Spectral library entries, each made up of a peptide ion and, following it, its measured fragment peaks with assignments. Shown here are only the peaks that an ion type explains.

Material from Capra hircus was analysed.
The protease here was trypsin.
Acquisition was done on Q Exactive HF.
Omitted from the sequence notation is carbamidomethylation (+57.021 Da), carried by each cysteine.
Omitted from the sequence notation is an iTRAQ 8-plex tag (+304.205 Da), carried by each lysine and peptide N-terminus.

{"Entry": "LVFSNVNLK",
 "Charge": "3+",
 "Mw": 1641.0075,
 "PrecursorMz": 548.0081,
 "mz": [186.1246, 202.0823, 214.1192, 217.0980, 235.1086, 305.2082, 390.2978, 418.2936, 451.3148, 489.3672, 517.3624, 564.4012, 636.4380, 661.4119, 664.4259, 678.4380, 733.4504, 751.4684, 847.4970, 865.5089],
 "intensity": [7, 7, 6, 6, 5, 29, 10, 100, 81, 10, 91, 16, 7, 9, 26, 18, 13, 9, 9, 28],
 "assignment": ["NV-CO internal", "SN internal", "NV internal", "FS-H2O internal", "FS internal", "tag ion", "a1", "b1", "y1", "a2", "b2", "y2", "a3", "y3-NH3", "b3", "y3", "b4-H2O", "b4", "b5-H2O", "b5"]}
Estimated confidence: 0.99

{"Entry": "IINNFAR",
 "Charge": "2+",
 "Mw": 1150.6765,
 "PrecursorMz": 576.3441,
 "mz": [112.0865, 158.0922, 175.1192, 229.1299, 246.1563, 342.1754, 376.1598, 390.2968, 393.2230, 418.2923, 490.2392, 507.2703, 531.3768, 604.2840, 621.3087, 645.4240, 717.3762, 734.3949, 759.4745],
 "intensity": [12, 21, 100, 14, 9, 12, 16, 15, 10, 66, 11, 12, 18, 23, 57, 23, 9, 71, 24],
 "assignment": ["immonium R-NH3", "y1-NH3", "y1", "y2-NH3", "y2", "INN internal", "NNF internal", "a1", "y3", "b1", "y4-NH3", "y4", "b2", "y5-NH3", "y5", "b3", "y6-NH3", "y6", "b4"]}
Estimated confidence: 0.99